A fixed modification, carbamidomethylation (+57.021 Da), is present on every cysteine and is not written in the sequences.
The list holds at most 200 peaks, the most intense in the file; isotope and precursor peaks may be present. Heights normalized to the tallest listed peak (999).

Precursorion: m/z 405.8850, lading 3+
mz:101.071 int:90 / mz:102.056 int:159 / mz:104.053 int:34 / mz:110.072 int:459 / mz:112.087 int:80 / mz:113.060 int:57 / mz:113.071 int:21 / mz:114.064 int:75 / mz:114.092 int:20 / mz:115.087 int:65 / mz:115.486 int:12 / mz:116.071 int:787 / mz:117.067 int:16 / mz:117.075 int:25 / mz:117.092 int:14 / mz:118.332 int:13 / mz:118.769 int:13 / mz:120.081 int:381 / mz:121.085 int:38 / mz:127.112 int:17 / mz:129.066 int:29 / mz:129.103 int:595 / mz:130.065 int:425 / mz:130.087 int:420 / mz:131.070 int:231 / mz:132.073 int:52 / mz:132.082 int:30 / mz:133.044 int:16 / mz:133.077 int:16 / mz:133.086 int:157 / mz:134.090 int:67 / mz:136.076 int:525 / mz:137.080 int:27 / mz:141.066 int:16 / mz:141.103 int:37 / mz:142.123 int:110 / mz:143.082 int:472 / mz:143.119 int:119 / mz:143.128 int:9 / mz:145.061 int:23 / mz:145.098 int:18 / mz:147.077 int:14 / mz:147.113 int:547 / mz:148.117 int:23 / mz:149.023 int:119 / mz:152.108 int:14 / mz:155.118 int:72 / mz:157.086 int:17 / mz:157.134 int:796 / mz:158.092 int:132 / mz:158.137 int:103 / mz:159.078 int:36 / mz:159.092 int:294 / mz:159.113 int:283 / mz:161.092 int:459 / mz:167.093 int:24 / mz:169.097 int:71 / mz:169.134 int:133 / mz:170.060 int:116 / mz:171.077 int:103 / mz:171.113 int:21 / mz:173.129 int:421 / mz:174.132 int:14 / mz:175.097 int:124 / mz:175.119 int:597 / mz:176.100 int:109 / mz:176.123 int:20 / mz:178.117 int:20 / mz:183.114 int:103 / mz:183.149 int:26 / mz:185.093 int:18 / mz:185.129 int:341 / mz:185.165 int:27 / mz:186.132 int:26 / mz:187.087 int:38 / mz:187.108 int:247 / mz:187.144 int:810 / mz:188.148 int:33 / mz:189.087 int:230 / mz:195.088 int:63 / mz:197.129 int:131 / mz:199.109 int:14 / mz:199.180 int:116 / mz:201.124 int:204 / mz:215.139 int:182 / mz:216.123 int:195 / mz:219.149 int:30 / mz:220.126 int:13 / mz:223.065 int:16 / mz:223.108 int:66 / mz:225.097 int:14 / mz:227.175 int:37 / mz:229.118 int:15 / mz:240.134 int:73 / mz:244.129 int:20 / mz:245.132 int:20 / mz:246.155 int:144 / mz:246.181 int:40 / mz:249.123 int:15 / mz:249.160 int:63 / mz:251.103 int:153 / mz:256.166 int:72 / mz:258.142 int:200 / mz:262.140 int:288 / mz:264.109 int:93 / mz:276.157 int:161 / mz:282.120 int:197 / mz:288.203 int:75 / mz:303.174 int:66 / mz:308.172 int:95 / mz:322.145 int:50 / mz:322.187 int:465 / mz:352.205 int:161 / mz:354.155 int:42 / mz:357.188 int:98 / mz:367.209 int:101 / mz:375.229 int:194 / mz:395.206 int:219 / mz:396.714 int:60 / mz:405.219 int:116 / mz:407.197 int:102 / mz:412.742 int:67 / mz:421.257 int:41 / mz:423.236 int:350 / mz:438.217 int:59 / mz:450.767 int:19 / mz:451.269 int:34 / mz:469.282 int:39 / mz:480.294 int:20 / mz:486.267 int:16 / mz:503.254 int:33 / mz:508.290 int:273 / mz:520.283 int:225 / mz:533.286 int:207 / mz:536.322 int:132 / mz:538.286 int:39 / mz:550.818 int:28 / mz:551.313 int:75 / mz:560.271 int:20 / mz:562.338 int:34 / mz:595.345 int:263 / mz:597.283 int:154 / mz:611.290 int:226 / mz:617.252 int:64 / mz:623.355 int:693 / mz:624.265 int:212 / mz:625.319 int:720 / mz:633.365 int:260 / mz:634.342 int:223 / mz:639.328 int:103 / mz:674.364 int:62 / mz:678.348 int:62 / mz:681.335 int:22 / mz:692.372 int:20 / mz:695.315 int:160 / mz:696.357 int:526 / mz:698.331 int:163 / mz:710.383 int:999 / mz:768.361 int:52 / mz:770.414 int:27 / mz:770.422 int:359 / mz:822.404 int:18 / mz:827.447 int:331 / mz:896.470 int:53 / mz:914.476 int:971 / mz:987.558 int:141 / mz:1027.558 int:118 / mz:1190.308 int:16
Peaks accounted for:
147.11	y1+ +K
276.16	y2+ +E
520.28	y4+ +LM
633.37	y5+ +L
770.42	y6+ +H
827.45	y7+ +G
914.48	y8+ +S
1027.56	y9+ +I
189.09	b2+ +ST
129.10	y1-H2O+
130.09	y1-NH3+
258.14	y2-H2O+
503.25	y4-NH3+
896.47	y8-H2O+
171.08	b2-H2O+
678.35	b7-H2O+
161.09	a2+
264.11	int. SGH-H2O
282.12	int. SGH
308.17	int. GHL
395.21	int. ISGH
421.26	int. GHLL
102.06	imm(E)
104.05	imm(M)
110.07	imm(H)
148.12	y1+ isotope
Leading candidate: STISGHLLMEK [99%]
Theoretical neutral mass: 1214.6329 Da
Precursor error: +0.2 ppm
Intensity explained: 25%
Bonds covered: 8 of 10
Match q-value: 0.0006
Protein: Eukaryotic release factor 3, putative (Tb11.02.4030, Q385F3)
Protein positions: 274-284
Precursor neutral mass: 1214.633 Da
Residues the ladder does not order: S1-T2, L8-M9

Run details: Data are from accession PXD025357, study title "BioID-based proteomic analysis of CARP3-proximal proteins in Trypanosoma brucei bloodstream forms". Derived from Trypanosoma brucei. Sample conditions: material: cells; time: bloodstream form. enzyme=trypsin. Tandem mass spectra were obtained on Q Exactive. Peaks come from MaxQuant's processed lists, in which most multiply charged fragments are given as 1+.